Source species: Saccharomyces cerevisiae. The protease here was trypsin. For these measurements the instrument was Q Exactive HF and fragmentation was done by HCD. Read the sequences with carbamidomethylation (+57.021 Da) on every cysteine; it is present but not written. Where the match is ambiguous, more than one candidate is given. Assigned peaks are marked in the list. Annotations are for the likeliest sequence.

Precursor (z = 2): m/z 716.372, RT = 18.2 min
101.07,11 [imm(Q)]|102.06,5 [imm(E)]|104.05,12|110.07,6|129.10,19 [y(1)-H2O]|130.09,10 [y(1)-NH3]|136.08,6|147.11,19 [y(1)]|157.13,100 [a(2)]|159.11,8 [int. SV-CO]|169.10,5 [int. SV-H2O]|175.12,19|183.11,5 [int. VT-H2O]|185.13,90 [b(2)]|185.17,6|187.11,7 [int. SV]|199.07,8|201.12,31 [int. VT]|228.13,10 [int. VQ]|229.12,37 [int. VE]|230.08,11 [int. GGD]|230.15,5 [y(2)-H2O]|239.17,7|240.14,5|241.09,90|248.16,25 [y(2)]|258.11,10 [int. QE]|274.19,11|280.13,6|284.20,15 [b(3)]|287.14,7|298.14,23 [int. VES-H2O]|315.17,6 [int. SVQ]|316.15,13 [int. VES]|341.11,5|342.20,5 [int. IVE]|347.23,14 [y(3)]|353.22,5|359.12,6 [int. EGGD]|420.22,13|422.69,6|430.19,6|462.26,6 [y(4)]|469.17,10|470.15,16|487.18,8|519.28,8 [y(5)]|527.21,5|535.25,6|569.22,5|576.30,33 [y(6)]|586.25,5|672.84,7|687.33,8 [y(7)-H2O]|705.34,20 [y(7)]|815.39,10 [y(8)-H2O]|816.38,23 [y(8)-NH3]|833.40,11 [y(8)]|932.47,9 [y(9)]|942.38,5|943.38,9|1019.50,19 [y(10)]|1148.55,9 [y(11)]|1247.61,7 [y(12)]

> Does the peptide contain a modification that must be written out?
None to report.

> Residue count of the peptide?
A total of 14 residues.

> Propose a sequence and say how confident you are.
AIVESVQEGGDVTK
Confidence: 99%